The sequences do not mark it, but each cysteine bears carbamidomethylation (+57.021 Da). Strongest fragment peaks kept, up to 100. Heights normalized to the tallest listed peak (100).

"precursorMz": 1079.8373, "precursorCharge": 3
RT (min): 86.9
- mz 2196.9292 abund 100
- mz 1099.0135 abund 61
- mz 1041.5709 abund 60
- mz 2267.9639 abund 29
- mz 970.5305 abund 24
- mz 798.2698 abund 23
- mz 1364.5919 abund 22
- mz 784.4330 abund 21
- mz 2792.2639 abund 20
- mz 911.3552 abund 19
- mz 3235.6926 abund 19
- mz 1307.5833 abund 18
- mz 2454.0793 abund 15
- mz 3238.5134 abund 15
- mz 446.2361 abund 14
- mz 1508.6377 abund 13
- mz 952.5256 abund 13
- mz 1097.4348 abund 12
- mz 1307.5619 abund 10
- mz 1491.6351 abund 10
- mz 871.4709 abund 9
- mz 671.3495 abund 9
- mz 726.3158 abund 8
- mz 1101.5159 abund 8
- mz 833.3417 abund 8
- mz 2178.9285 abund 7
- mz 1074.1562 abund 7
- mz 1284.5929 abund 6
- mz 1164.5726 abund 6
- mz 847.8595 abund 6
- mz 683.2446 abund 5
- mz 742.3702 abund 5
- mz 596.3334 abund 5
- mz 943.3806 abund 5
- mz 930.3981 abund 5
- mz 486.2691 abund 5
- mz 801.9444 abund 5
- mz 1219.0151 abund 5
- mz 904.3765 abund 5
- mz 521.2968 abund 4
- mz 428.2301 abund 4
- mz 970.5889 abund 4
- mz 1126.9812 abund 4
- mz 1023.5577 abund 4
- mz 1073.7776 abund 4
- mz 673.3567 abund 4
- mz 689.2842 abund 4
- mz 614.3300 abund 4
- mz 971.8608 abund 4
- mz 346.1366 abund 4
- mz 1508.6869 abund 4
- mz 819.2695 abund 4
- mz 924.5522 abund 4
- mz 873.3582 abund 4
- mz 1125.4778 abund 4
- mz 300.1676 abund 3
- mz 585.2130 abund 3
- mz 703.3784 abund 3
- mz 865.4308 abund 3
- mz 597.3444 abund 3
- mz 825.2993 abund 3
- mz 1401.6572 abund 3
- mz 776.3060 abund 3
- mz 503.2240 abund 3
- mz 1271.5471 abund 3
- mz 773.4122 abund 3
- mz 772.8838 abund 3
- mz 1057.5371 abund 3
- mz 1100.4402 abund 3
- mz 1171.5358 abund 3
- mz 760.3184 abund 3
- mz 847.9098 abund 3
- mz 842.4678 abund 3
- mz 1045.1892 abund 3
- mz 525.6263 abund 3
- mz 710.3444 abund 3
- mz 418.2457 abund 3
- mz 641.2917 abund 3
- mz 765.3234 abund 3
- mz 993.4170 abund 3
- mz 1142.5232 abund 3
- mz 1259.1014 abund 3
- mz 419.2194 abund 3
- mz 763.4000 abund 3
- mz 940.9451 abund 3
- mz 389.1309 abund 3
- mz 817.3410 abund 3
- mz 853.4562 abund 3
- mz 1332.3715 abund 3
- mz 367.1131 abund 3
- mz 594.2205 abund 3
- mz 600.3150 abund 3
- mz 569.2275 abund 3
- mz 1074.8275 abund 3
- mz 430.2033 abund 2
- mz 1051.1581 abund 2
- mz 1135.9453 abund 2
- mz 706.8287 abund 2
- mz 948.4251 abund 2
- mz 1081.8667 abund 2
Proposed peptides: {"QLGFPGAISVAPGGQYGEGSGPIWLDDM[Oxidation]NCK": 0.95}
Mods: oxidation on M28
Molecular formula: C142H213N37O46S2
Monoisotopic mass: 3236.4907 Da
Share of listed intensity explained: 60%
Cleavages seen: 17 of 30
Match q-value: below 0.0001
From protein: Galectin-3-binding protein A-like (LOC113047550, A0A6P6JXY7)
Neutral mass: 3236.490 Da
Residues the ladder does not order: Q1-F4, P5-G6, P12-G14, Q15-Y16, G17-E18, P22-I23, D27-K31
Annotated peaks:
2196.9292 → y20
1041.5709 → b11
2267.9639 → y21
970.5305 → b10
798.2698 → y6
1364.5919 → y11
784.4330 → b8
2792.2639 → y27
911.3552 → y7
1307.5833 → y10
2454.0793 → y23
446.2361 → b4
1508.6377 → y13
952.5256 → b10-18
1097.4348 → y8
1491.6351 → y13-17
871.4709 → b9
671.3495 → b7
726.3158 → y12^2
2178.9285 → y20-18
1074.1562 → parent-17^3
847.8595 → y15^2
683.2446 → y5
1219.0151 → y23-17^2
428.2301 → b4-18
1023.5577 → b11-18
1125.4778 → y21-18^2
300.1676 → IW internal
503.2240 → PGGQY internal
418.2457 → a4
993.4170 → y17^2
853.4562 → b9-18
600.3150 → b6

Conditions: The protein sample was treated with trypsin for digestion. Measured on timsTOF Pro.